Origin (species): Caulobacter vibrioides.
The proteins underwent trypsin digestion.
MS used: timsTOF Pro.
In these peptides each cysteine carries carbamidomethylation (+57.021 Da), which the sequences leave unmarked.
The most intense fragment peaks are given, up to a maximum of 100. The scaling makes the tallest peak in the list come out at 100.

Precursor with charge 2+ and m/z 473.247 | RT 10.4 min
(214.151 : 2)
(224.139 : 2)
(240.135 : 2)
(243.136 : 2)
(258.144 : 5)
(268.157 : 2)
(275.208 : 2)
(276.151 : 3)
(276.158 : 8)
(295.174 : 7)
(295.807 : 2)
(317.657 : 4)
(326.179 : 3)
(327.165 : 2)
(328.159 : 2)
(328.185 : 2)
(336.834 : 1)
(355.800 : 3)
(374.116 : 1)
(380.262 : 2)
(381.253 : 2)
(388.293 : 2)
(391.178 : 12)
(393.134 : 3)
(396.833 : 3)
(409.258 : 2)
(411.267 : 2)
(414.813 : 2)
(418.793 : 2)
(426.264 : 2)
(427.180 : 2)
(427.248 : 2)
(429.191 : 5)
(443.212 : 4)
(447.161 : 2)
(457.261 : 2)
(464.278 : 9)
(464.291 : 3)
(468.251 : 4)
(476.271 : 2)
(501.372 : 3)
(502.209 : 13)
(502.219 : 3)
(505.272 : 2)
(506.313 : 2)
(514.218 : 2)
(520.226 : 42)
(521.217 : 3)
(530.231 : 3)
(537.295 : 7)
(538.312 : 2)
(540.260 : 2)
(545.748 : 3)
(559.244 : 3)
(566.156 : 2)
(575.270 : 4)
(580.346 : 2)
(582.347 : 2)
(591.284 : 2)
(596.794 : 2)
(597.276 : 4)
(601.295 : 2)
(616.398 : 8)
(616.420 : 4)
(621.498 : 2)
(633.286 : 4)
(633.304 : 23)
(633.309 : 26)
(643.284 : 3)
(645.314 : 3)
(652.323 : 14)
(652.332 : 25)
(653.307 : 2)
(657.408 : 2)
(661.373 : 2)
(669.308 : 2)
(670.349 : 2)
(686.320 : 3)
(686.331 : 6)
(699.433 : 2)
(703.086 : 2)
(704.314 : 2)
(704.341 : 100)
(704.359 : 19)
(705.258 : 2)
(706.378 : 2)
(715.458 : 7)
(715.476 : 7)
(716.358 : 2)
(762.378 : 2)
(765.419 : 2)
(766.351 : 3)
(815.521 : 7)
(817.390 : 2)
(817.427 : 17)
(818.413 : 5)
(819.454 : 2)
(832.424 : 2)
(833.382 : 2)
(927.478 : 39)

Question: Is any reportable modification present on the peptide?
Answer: No, nothing to report.

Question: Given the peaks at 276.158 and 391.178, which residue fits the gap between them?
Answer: The difference is 115.020, which corresponds to aspartate (D), residue mass 115.027.

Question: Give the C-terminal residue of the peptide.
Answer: The residue is lysine (K).

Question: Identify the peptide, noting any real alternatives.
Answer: QIALEDEK
Est. probability: 0.99

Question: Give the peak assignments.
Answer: 214.15 (a2), 224.14 (b2-H2O), 243.14 (int. LE), 258.14 (y2-H2O), 276.16 (y2), 295.17 (b3-H2O), 374.12 (int. EDE), 391.18 (y3), 426.26 (b4), 502.22 (y4-H2O), 520.23 (y4), 537.30 (b5-H2O), 633.31 (y5), 652.33 (b6-H2O), 653.31 (b6-NH3), 670.35 (b6), 686.33 (y6-H2O), 704.34 (y6), 817.43 (y7)